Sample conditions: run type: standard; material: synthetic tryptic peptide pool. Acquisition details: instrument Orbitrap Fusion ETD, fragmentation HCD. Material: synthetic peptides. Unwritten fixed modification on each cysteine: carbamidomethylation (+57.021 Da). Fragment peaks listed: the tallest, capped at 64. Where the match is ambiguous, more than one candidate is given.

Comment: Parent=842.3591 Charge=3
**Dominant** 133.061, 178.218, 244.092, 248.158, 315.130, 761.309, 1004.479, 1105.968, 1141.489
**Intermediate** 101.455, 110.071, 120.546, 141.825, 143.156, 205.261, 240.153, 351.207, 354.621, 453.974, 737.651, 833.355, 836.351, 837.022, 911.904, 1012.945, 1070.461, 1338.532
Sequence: DQAADSDHPSSAHSDPESLGGTDTK (0.90)
Mods: none; Calculated mass: 2524.0586 Da; Precursor error: -1.2 ppm; Intensity explained: 67%; Neutral mass: 2524.055 Da; Stretches of unproven order: D1-Q2, S6-D7, H8-D15, P16-D23, T24-K25
Fragment matches:
110.071: imm(H)
244.092: b2
248.158: y2
315.130: b3
737.651: y22(3+)
761.309: b15(2+)
836.351: precursor-H2O(3+)
911.904: y18(2+)
1004.479: y10
1012.945: y20(2+)
1070.461: y21(2+)
1105.968: y22(2+)
1141.489: y23(2+)